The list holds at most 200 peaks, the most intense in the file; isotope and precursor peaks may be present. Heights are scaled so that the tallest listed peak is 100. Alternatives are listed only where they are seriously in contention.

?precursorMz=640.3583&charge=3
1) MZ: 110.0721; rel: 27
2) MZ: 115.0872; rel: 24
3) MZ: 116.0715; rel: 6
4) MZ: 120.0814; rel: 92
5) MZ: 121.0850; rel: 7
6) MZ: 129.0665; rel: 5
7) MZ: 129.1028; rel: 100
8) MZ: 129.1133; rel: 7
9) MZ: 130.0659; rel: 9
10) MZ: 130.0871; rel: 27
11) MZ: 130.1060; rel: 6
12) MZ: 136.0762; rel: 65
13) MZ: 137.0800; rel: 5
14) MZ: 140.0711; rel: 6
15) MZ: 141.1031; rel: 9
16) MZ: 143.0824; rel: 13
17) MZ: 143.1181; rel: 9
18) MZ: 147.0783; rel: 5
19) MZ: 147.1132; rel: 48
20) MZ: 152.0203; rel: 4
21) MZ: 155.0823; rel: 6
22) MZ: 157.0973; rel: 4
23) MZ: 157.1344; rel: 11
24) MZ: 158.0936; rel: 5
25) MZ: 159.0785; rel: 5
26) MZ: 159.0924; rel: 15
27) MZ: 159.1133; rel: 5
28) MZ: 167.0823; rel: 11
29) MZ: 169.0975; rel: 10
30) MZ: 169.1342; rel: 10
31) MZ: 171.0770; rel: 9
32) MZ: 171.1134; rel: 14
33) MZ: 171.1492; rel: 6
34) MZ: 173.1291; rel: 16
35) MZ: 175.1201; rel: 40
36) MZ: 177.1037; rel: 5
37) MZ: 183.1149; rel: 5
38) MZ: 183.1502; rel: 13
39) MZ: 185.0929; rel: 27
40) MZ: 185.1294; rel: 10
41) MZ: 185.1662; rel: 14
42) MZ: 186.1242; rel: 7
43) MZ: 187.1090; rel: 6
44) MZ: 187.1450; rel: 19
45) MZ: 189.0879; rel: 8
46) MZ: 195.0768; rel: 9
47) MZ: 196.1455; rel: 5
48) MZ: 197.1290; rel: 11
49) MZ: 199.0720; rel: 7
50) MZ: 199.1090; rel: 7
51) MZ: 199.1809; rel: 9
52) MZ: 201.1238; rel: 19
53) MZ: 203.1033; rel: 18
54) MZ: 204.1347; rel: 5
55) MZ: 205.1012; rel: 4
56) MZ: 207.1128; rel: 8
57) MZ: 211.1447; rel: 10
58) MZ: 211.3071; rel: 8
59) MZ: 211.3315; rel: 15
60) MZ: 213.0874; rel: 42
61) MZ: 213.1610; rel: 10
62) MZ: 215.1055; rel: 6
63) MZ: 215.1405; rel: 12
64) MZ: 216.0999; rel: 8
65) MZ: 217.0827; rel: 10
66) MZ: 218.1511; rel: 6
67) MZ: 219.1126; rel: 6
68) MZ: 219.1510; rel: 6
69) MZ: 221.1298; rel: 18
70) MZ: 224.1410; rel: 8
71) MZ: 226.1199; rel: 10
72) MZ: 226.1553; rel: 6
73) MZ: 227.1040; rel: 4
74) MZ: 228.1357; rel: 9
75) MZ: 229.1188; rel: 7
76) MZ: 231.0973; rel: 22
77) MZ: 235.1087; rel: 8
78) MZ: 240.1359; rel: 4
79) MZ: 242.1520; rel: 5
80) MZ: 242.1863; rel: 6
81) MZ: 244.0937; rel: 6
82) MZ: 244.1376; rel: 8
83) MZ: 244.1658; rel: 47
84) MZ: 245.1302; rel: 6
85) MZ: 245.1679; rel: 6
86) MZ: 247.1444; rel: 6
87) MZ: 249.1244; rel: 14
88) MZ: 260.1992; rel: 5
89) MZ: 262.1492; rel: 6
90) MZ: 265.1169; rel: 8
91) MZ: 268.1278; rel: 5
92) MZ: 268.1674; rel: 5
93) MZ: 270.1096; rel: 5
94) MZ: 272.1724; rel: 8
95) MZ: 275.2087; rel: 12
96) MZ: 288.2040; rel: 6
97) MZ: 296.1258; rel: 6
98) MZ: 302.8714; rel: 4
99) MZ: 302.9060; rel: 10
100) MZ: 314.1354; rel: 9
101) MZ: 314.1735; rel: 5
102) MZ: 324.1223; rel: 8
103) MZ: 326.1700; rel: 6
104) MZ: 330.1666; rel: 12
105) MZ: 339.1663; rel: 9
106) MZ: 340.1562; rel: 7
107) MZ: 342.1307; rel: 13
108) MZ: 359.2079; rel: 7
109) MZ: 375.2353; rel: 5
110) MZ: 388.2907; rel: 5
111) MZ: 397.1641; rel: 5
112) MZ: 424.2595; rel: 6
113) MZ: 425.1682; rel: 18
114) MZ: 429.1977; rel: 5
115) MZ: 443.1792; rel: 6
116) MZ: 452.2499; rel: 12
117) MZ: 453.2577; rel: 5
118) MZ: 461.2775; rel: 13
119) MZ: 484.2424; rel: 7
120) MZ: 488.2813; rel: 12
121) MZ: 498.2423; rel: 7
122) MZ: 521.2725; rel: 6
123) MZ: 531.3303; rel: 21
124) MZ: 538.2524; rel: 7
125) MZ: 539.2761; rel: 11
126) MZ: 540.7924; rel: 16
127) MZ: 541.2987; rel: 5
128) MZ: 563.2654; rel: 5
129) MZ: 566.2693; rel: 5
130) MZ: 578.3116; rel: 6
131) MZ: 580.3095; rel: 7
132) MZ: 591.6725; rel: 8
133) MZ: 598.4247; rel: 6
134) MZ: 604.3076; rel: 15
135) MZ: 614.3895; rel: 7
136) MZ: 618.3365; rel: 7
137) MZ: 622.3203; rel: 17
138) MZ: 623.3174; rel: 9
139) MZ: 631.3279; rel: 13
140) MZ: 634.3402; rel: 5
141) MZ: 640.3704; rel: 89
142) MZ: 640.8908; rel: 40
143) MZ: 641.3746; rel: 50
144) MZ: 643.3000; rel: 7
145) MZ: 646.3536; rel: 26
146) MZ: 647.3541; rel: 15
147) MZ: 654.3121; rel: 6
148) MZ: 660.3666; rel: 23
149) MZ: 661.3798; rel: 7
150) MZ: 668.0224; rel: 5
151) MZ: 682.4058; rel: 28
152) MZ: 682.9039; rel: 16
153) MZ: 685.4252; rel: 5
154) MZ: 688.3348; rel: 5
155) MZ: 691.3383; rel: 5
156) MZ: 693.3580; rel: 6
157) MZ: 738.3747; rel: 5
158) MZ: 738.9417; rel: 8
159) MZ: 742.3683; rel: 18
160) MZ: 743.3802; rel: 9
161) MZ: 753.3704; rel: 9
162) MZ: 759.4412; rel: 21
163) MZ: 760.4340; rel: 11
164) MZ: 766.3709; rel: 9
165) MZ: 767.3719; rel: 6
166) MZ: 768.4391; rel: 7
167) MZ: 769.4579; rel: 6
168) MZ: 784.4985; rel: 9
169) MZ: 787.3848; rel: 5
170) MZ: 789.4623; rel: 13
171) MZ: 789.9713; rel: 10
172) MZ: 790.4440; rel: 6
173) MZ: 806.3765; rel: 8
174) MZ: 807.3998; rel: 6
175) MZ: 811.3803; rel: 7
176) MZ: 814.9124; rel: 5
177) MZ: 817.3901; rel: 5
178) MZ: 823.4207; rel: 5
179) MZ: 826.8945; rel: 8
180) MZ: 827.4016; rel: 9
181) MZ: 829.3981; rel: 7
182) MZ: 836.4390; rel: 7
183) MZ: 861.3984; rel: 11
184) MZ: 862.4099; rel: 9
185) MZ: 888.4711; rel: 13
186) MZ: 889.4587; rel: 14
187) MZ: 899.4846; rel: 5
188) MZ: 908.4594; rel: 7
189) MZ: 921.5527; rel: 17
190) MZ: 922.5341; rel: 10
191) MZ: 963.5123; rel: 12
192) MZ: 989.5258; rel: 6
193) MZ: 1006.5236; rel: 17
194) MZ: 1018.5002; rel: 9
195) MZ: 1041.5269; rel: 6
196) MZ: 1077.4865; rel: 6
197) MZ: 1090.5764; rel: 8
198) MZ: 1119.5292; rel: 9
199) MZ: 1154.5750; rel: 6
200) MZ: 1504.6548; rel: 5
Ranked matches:
* [Delta:H(2)C(2)]-EGETITEVIHGEPIIKK: 85%
* other: 15%
Precursor error: +6.2 ppm
Protein match: Periostin (POSTN, Q15063)
Protein's organism: Homo sapiens
Precursor neutral mass: 1918.053 Da
Order not shown by the fragments: E1-G2, T6-I9, G11-E12, P13-I14
Fragment matches: 147.11 y1, 275.21 y2, 388.29 y3, 598.42 y5, 784.50 y7, 921.55 y8, 461.28 y8++, 682.41 y12++, 738.94 y13++, 789.46 y14++, 213.09 b2, 342.13 b3, 443.18 b4, 766.37 b14++, 129.10 y1-H2O, 130.09 y1-NH3, 195.08 b2-H2O, 324.12 b3-H2O, 425.17 b4-H2O, 538.25 b5-H2O, 185.09 a2, 314.14 a3, 634.34 precursor-H2O+++, 330.17 TEV internal, 110.07 H immonium, 682.90 y12++ iso1, 789.97 y14++ iso1

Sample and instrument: The sample was sourced from Homo sapiens. Enzyme: trypsin. The peptide ions were fragmented by HCD; the mass spectrometer was Orbitrap Fusion Lumos.